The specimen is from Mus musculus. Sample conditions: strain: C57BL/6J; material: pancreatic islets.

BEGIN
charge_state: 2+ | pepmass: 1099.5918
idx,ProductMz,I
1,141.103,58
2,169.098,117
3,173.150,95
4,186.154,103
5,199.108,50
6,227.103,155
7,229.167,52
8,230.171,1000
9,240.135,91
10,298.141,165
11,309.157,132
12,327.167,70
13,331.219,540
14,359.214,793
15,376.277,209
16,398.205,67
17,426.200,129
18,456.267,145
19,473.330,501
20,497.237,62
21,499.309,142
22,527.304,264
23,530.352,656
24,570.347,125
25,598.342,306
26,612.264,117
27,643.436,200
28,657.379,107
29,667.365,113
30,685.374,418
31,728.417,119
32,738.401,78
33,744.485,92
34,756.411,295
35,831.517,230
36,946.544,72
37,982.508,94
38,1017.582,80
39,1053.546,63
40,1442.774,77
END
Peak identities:
* 376.277 = y1
* 473.330 = y2
* 530.352 = y3
* 643.436 = y4
* 744.485 = y5
* 831.517 = y6
* 946.544 = y7
* 1017.582 = y8
* 1442.774 = y12
* 359.214 = b1
* 456.267 = b2
* 527.304 = b3
* 598.342 = b4
* 685.374 = b5
* 756.411 = b6
* 982.508 = b8
* 1053.546 = b9
* 667.365 = b5-H2O
* 738.401 = b6-H2O
* 331.219 = a1
* 499.309 = a3
* 570.347 = a4
* 657.379 = a5
* 728.417 = a6
* 141.103 = int PA-CO
* 169.098 = int PA
* 199.108 = int PE-CO
* 227.103 = int PE
* 240.135 = int PAA
* 298.141 = int APE
* 327.167 = int PAAS
* 398.205 = int PAASA
* 426.200 = int PEAQ
* 497.237 = int PEAQA
* 612.264 = int PEAQAN(+0.98)
* 230.171 = cleaved tag
Ranking:
- (+229.16)-EPAASAPEAQAN(+0.98)STLGPK(+229.16) 99%
Mods: a TMT 6/10/11-plex tag on the N-terminus, deamidation on N12 and a TMT 6/10/11-plex tag on K18
Chemical formula: C89[13C]8H158N22[15N]2O33
Monoisotopic mass: 2197.1632 Da
Bond coverage: 16 of 17
Taxon: Mus musculus